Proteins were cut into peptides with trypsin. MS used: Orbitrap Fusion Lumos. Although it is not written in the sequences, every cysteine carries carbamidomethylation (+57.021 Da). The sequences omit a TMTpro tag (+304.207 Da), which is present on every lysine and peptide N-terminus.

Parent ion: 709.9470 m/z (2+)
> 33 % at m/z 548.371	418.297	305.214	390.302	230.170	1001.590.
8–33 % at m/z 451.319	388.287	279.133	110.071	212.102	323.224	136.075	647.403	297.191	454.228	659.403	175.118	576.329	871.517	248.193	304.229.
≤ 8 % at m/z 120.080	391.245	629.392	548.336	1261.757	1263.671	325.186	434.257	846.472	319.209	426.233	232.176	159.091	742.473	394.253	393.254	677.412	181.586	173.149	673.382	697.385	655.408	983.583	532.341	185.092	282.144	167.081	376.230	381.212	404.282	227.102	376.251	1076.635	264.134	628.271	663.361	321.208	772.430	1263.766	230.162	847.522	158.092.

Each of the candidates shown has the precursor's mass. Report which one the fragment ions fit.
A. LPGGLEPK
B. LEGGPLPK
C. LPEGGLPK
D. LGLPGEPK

LPGGLEPK, candidate A. Ion types: b and y; matched: 9 for A, 5 for B, 5 for C and 7 for D.

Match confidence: high, 99%
Fragment ions:
451.319 y1+ +K
548.371 y2+ +P
677.412 y3+ +E
847.522 y5+ +GL
1001.590 y7+ +PG
418.297 b1+ +L
629.392 b4+ +PGG
742.473 b5+ +L
871.517 b6+ +E
659.403 y3-H2O+
983.583 y7-H2O+
390.302 a1+
212.102 int PGG
227.102 int EP
325.186 int PGGL
454.228 int PGGLE
305.214 whole tag